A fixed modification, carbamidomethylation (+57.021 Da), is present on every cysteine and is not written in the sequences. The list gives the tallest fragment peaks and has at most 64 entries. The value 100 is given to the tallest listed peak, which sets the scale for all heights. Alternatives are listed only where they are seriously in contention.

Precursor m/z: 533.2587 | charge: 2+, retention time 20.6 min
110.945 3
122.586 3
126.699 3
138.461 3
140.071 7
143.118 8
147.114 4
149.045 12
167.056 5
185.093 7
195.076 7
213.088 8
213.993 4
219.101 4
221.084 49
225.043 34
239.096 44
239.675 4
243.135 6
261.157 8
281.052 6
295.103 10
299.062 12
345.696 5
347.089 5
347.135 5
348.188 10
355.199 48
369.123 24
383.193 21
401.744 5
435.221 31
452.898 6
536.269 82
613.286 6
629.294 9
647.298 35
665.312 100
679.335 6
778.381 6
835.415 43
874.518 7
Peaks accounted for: 147.114 [y1], 261.157 [y3], 348.188 [y4], 435.221 [y5], 536.269 [y6], 665.312 [y7], 835.415 [y9], 647.298 [y7-H2O], 213.088 [b2-H2O], 383.193 [b4-H2O], 613.286 [b6-H2O], 243.135 [int(LE)]
Proposed sequence: ETGLETSSGGK
How sure: 0.99
Close rivals: none close
Molecular formula: C42H72N12O20
Cleavages seen: 7 of 10
Source protein: Steroid receptor-associated and regulated protein (SRARP, Q8NEQ6)
Position in protein: 20-30
Organism: Homo sapiens
Observed mass: 1064.503 Da

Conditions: The sample was prepared from Homo sapiens. Digestion of the proteins employed trypsin. Fragmentation was carried out by HCD.